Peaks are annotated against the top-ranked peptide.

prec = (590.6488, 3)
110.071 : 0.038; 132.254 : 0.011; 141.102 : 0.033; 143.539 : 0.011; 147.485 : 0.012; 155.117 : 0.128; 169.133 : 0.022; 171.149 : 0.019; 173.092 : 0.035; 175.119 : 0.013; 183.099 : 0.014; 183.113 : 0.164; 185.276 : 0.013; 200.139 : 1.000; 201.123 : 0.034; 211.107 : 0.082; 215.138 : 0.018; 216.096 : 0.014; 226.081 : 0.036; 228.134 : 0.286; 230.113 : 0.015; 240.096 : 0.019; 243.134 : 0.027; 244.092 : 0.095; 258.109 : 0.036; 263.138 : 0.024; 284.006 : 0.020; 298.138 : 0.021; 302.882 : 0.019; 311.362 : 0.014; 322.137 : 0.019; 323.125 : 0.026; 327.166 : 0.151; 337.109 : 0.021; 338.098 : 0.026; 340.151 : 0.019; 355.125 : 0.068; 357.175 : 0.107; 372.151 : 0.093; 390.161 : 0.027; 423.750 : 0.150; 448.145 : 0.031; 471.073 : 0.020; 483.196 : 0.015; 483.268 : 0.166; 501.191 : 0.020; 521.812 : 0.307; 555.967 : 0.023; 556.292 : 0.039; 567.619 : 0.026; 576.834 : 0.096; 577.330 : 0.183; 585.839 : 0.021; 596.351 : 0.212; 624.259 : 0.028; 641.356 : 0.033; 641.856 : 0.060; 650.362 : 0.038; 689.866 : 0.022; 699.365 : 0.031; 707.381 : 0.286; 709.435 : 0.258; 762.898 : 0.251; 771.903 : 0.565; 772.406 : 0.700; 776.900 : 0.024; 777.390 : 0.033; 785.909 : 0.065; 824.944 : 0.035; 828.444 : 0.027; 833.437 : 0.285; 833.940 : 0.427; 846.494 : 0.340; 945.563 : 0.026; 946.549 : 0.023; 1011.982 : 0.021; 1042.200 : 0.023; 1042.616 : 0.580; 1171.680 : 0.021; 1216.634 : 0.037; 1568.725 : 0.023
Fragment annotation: y2 +PG 173.092, y3 +G 230.113, y4 +P 327.166, y5 +R 483.268, y6 +L 596.351, y7 +L 709.435, y8 +H 846.494, y8++ 423.750, y9 +V 945.563, y10 +P 1042.616, y10++ 521.812, y11++ +Q 585.839, y12++ +E 650.362, y13++ +N 707.381, y14++ +E 771.903, y15++ +L 828.444, b2 +NL 228.134, b3 +E 357.175, y11-NH3++ 577.330, y12-H2O++ 641.356, y14-H2O++ 762.898, b2-NH3 211.107, b3-NH3 340.151, a2 200.139, int(LE-CO) 215.138, int(EN-CO) 216.096, int(EN-H2O) 226.081, int(EQ-H2O) 240.096, int(LE) 243.134, int(EN) 244.092, int(EQ) 258.109, int(NEQ) 372.151, int(ENEQ) 501.191, immonium H 110.071, y14++ M+1 772.406
Match: NLENEQPVHLLRPGPG, probability 99%
Modifications: none | Chemical formula: C77H124N24O24 | Calculated mass: 1768.9220 Da | Intensity explained: 74% | Backbone bonds with an ion: 14 of 15 | Protein: NF-kappa-B inhibitor delta (NFKBID, Q8NI38) | Protein positions: 278-293 | Taxon: Homo sapiens | Order not fixed by the main ion series: P15-G16

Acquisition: Biological source: Homo sapiens. The experiment used HCD for fragmentation.